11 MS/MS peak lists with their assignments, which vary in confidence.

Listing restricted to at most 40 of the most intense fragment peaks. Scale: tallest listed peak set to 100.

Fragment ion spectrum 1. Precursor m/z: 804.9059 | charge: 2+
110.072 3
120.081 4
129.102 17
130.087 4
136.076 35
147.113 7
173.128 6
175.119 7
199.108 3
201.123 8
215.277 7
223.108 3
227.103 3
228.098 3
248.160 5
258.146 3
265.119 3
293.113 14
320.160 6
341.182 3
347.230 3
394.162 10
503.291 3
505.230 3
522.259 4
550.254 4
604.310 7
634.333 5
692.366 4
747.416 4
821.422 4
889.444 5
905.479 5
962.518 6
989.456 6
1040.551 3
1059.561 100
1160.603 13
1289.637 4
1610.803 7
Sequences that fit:
1. GVYETPGGTIMSAAVR, 0.99
Mass error: -0.3 ppm | Bond coverage: 9 of 15 | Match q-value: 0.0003 | Species: Brachypodium distachyon
Peaks accounted for:
110.072 3 unknown
120.081 4 unknown
129.102 17 a2
130.087 4 unknown
136.076 35 imm Y
147.113 7 unknown
173.128 6 unknown
175.119 7 y1
199.108 3 int. TP
201.123 8 unknown
215.277 7 unknown
223.108 3 unknown
227.103 3 unknown
228.098 3 unknown
248.160 5 unknown
258.146 3 unknown
265.119 3 int. YE-CO
293.113 14 int. YE
320.160 6 b3
341.182 3 unknown
347.230 3 unknown
394.162 10 int. YET
503.291 3 y5
505.230 3 unknown
522.259 4 a5
550.254 4 b5
604.310 7 unknown
634.333 5 y6
692.366 4 unknown
747.416 4 y7
821.422 4 unknown
889.444 5 unknown
905.479 5 y9
962.518 6 y10
989.456 6 unknown
1040.551 3 unknown
1059.561 100 y11
1160.603 13 y12
1289.637 4 y13
1610.803 7 unknown

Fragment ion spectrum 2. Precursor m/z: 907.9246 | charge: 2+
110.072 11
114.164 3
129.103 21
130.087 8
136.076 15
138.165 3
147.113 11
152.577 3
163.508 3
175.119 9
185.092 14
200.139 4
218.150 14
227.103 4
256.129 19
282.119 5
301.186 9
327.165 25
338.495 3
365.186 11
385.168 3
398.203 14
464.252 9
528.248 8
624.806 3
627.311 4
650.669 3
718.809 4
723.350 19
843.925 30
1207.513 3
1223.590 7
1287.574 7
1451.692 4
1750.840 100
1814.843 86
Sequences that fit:
1. [Acetyl]-AAAAAAGTREEM[Oxidation]VYM[Oxidation]AK, 0.99
Mass error: +0.4 ppm | Bond coverage: 9 of 16 | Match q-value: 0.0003
Peaks accounted for:
110.072 11 unknown
114.164 3 unknown
129.103 21 y1-H2O
130.087 8 y1-NH3
136.076 15 imm Y
138.165 3 unknown
147.113 11 y1
152.577 3 unknown
163.508 3 unknown
175.119 9 unknown
185.092 14 b2
200.139 4 y2-H2O
218.150 14 y2
227.103 4 unknown
256.129 19 b3
282.119 5 unknown
301.186 9 y3-CH4SO
327.165 25 b4
338.495 3 unknown
365.186 11 y3
385.168 3 unknown
398.203 14 b5
464.252 9 y4-CH4SO
528.248 8 y4
624.806 3 unknown
627.311 4 b8
650.669 3 unknown
718.809 4 unknown
723.350 19 unknown
843.925 30 unknown
1207.513 3 unknown
1223.590 7 unknown
1287.574 7 unknown
1451.692 4 unknown
1750.840 100 unknown
1814.843 86 precursor

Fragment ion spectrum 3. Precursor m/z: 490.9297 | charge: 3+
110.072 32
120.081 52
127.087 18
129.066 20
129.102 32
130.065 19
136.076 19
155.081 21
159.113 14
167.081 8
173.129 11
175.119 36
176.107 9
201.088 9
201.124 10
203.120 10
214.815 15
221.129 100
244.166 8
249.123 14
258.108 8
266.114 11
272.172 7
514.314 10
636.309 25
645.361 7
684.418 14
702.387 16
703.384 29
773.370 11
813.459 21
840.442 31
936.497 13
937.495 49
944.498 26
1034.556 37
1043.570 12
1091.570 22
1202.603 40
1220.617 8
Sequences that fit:
1. AGAEVVMEAVNKPR, 0.99
Mass error: +0.8 ppm | Bond coverage: 8 of 13 | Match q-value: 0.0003 | Species: Brachypodium distachyon
Peaks accounted for:
110.072 32 unknown
120.081 52 unknown
127.087 18 unknown
129.066 20 b2
129.102 32 unknown
130.065 19 unknown
136.076 19 unknown
155.081 21 unknown
159.113 14 unknown
167.081 8 unknown
173.129 11 unknown
175.119 36 y1
176.107 9 unknown
201.088 9 unknown
201.124 10 unknown
203.120 10 unknown
214.815 15 unknown
221.129 100 unknown
244.166 8 unknown
249.123 14 unknown
258.108 8 unknown
266.114 11 unknown
272.172 7 y2
514.314 10 y4
636.309 25 unknown
645.361 7 unknown
684.418 14 y6
702.387 16 unknown
703.384 29 unknown
773.370 11 unknown
813.459 21 y7
840.442 31 unknown
936.497 13 unknown
937.495 49 unknown
944.498 26 y8
1034.556 37 unknown
1043.570 12 y9
1091.570 22 unknown
1202.603 40 unknown
1220.617 8 unknown

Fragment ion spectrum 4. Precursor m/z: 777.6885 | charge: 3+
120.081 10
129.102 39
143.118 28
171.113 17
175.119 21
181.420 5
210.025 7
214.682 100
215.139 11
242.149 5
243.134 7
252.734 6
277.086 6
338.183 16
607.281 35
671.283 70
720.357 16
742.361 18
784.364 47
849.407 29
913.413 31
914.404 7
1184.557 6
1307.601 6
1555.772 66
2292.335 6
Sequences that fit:
1. GLAKDGAEM[Oxidation]EEGTLEIGM[Oxidation]EYR, 0.90
Mass error: +1.3 ppm | Bond coverage: 9 of 20 | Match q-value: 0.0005 | Species: Brachypodium distachyon
Peaks accounted for:
120.081 10 unknown
129.102 39 unknown
143.118 28 a2
171.113 17 b2
175.119 21 y1
181.420 5 unknown
210.025 7 unknown
214.682 100 unknown
215.139 11 int. TL
242.149 5 b3
243.134 7 int. LE
252.734 6 unknown
277.086 6 int. EM[Oxidation]
338.183 16 y2
607.281 35 y5-CH4SO
671.283 70 y5
720.357 16 unknown
742.361 18 b8
784.364 47 y6
849.407 29 y7-CH4SO
913.413 31 y7
914.404 7 unknown
1184.557 6 y10
1307.601 6 unknown
1555.772 66 unknown
2292.335 6 unknown

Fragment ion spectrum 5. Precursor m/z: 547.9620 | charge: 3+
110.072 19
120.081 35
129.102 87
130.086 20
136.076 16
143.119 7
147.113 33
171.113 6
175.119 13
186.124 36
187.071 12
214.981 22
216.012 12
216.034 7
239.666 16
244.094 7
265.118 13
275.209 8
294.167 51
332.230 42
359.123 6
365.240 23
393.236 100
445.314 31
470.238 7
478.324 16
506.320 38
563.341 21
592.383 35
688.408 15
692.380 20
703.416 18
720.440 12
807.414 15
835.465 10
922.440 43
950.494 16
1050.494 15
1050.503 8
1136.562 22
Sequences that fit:
1. RHVIGEDDQFIGKK, 0.99
Mass error: +0.4 ppm | Bond coverage: 12 of 13 | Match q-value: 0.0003 | Species: Brachypodium distachyon
Peaks accounted for:
110.072 19 imm H
120.081 35 imm F
129.102 87 y1-H2O
130.086 20 y1-NH3
136.076 16 unknown
143.119 7 int. IG-CO
147.113 33 y1
171.113 6 int. IG
175.119 13 unknown
186.124 36 int. GK
187.071 12 int. GE
214.981 22 unknown
216.012 12 unknown
216.034 7 unknown
239.666 16 unknown
244.094 7 int. DQ
265.118 13 unknown
275.209 8 y2
294.167 51 b2
332.230 42 y3
359.123 6 int. DDQ
365.240 23 a3
393.236 100 b3
445.314 31 y4
470.238 7 unknown
478.324 16 a4
506.320 38 b4
563.341 21 b5
592.383 35 y5
688.408 15 unknown
692.380 20 b6
703.416 18 y6-NH3
720.440 12 y6
807.414 15 b7
835.465 10 y7
922.440 43 b8
950.494 16 y8
1050.494 15 b9
1050.503 8 unknown
1136.562 22 y10

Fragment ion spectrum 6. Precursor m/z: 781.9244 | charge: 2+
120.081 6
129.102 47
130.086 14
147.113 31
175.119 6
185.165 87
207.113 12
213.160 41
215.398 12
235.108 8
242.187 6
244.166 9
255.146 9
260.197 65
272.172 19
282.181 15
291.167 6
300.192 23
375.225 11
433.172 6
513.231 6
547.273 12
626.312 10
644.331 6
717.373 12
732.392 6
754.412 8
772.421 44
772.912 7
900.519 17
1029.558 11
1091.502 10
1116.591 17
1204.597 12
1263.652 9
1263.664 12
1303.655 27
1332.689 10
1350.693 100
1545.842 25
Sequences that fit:
1. VISFSEKPKGDDLK, 0.99
Mass error: -0.6 ppm | Bond coverage: 11 of 13 | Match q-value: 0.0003 | Species: Brachypodium distachyon
Peaks accounted for:
120.081 6 imm F
129.102 47 y1-H2O
130.086 14 y1-NH3
147.113 31 y1
175.119 6 unknown
185.165 87 a2
207.113 12 int. SF-CO
213.160 41 b2
215.398 12 unknown
235.108 8 int. SF
242.187 6 y2-H2O
244.166 9 unknown
255.146 9 unknown
260.197 65 y2
272.172 19 unknown
282.181 15 b3-H2O
291.167 6 unknown
300.192 23 b3
375.225 11 y3
433.172 6 unknown
513.231 6 int. PKGDD
547.273 12 y5
626.312 10 int. PKGDDL
644.331 6 unknown
717.373 12 unknown
732.392 6 y13^2+
754.412 8 y7-H2O
772.421 44 y7
772.912 7 unknown
900.519 17 y8
1029.558 11 y9
1091.502 10 unknown
1116.591 17 y10
1204.597 12 unknown
1263.652 9 y11
1263.664 12 unknown
1303.655 27 b12
1332.689 10 y12-H2O
1350.693 100 y12
1545.842 25 unknown

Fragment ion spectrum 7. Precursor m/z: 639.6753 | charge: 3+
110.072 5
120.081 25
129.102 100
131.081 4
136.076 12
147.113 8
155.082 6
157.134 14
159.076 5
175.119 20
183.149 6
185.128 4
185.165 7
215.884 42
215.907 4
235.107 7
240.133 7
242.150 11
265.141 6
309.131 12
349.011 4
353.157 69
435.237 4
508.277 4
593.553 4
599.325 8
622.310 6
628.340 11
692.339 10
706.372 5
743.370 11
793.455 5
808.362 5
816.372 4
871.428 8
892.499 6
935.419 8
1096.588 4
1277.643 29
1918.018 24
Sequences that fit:
1. KQELEKLLQDQELM[Oxidation]R, 0.90
Mass error: +0.2 ppm | Bond coverage: 5 of 14 | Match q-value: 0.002 | Species: Brachypodium distachyon
Peaks accounted for:
110.072 5 unknown
120.081 25 b2-H2O^2+
129.102 100 unknown
131.081 4 unknown
136.076 12 unknown
147.113 8 unknown
155.082 6 unknown
157.134 14 unknown
159.076 5 unknown
175.119 20 y1
183.149 6 unknown
185.128 4 unknown
185.165 7 unknown
215.884 42 unknown
215.907 4 unknown
235.107 7 unknown
240.133 7 b2-NH3
242.150 11 unknown
265.141 6 unknown
309.131 12 unknown
349.011 4 unknown
353.157 69 unknown
435.237 4 y3
508.277 4 unknown
593.553 4 unknown
599.325 8 unknown
622.310 6 unknown
628.340 11 b5
692.339 10 y5
706.372 5 unknown
743.370 11 y6-CH4SO
793.455 5 unknown
808.362 5 unknown
816.372 4 unknown
871.428 8 y7-CH4SO
892.499 6 unknown
935.419 8 y7
1096.588 4 unknown
1277.643 29 unknown
1918.018 24 unknown

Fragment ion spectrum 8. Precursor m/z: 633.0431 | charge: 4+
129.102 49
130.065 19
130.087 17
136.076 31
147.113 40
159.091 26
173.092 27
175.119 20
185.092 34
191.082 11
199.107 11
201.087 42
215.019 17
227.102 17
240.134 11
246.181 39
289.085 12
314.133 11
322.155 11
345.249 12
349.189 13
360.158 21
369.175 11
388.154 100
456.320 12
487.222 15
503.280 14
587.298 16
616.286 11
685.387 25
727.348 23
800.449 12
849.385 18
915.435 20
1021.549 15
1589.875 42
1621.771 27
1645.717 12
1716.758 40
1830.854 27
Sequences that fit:
1. [Acetyl]-AAEEGTVIAC[Carbamidomethyl]HNKQEFDTHMAK, 0.90
Mass error: +0.3 ppm | Bond coverage: 9 of 21 | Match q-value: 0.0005 | Species: Brachypodium distachyon
Peaks accounted for:
129.102 49 y1-H2O
130.065 19 unknown
130.087 17 y1-NH3
136.076 31 unknown
147.113 40 y1
159.091 26 unknown
173.092 27 unknown
175.119 20 unknown
185.092 34 b2
191.082 11 unknown
199.107 11 unknown
201.087 42 unknown
215.019 17 unknown
227.102 17 unknown
240.134 11 unknown
246.181 39 unknown
289.085 12 unknown
314.133 11 b3
322.155 11 unknown
345.249 12 unknown
349.189 13 y3
360.158 21 unknown
369.175 11 unknown
388.154 100 unknown
456.320 12 unknown
487.222 15 unknown
503.280 14 unknown
587.298 16 y5
616.286 11 unknown
685.387 25 unknown
727.348 23 unknown
800.449 12 unknown
849.385 18 y7
915.435 20 y15^2+
1021.549 15 unknown
1589.875 42 unknown
1621.771 27 unknown
1645.717 12 y13
1716.758 40 y14
1830.854 27 unknown

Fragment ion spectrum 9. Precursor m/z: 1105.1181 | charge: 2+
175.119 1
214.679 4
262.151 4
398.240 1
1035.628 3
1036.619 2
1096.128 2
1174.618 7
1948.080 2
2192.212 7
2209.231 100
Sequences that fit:
1. VINALAKPIDGRGEIIASESR, 0.60
Peaks accounted for:
175.119 1 y1
214.679 4 unknown
262.151 4 y2
398.240 1 b4
1035.628 3 b10
1036.619 2 unknown
1096.128 2 unknown
1174.618 7 y11
1948.080 2 b19
2192.212 7 unknown
2209.231 100 precursor

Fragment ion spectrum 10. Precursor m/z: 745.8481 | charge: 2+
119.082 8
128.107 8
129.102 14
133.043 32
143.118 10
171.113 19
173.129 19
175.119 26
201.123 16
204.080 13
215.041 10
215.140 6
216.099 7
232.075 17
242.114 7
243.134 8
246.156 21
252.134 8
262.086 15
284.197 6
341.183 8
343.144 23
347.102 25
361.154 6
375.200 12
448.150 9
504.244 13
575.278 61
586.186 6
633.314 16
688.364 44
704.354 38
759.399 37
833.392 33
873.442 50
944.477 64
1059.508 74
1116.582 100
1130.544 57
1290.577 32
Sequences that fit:
1. VTC[Carbamidomethyl]ADANAIAEEAR, 0.99
Mass error: -1.0 ppm | Bond coverage: 12 of 13 | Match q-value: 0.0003 | Species: Brachypodium distachyon
Peaks accounted for:
119.082 8 unknown
128.107 8 unknown
129.102 14 unknown
133.043 32 imm C(cam)
143.118 10 unknown
171.113 19 unknown
173.129 19 a2
175.119 26 y1
201.123 16 b2
204.080 13 int. C[Carbamidomethyl]A-CO
215.041 10 unknown
215.140 6 unknown
216.099 7 unknown
232.075 17 int. C[Carbamidomethyl]A
242.114 7 unknown
243.134 8 unknown
246.156 21 y2
252.134 8 unknown
262.086 15 int. TC[Carbamidomethyl]
284.197 6 unknown
341.183 8 unknown
343.144 23 b3-H2O
347.102 25 int. C[Carbamidomethyl]AD
361.154 6 b3
375.200 12 y3
448.150 9 int. TC[Carbamidomethyl]AD
504.244 13 y4
575.278 61 y5
586.186 6 unknown
633.314 16 unknown
688.364 44 y6
704.354 38 unknown
759.399 37 y7
833.392 33 unknown
873.442 50 y8
944.477 64 y9
1059.508 74 y10
1116.582 100 unknown
1130.544 57 y11
1290.577 32 y12

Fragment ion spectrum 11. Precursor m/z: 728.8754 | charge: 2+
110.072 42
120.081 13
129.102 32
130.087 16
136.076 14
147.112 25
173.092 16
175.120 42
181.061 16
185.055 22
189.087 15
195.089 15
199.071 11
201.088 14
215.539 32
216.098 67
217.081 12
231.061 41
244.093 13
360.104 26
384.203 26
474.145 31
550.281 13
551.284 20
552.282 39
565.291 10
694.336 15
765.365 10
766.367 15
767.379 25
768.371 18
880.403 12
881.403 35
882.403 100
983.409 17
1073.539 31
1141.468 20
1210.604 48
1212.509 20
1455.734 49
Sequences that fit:
1. FVHGQEGLEEALK, 0.90
Mass error: +0.3 ppm | Bond coverage: 3 of 12 | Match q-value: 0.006
Peaks accounted for:
110.072 42 imm H
120.081 13 imm F
129.102 32 y1-H2O
130.087 16 y1-NH3
136.076 14 unknown
147.112 25 y1
173.092 16 unknown
175.120 42 unknown
181.061 16 unknown
185.055 22 unknown
189.087 15 unknown
195.089 15 unknown
199.071 11 unknown
201.088 14 unknown
215.539 32 unknown
216.098 67 unknown
217.081 12 unknown
231.061 41 unknown
244.093 13 unknown
360.104 26 unknown
384.203 26 b3
474.145 31 unknown
550.281 13 unknown
551.284 20 unknown
552.282 39 unknown
565.291 10 unknown
694.336 15 unknown
765.365 10 unknown
766.367 15 unknown
767.379 25 unknown
768.371 18 unknown
880.403 12 unknown
881.403 35 unknown
882.403 100 unknown
983.409 17 unknown
1073.539 31 y10
1141.468 20 unknown
1210.604 48 y11
1212.509 20 unknown
1455.734 49 unknown

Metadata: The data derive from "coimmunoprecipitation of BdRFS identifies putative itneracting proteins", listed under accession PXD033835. Derived from Brachypodium distachyon. Protease used: trypsin. Instrument | Q Exactive HF. Fragments with a clear isotope pattern were recalculated as singly charged ions.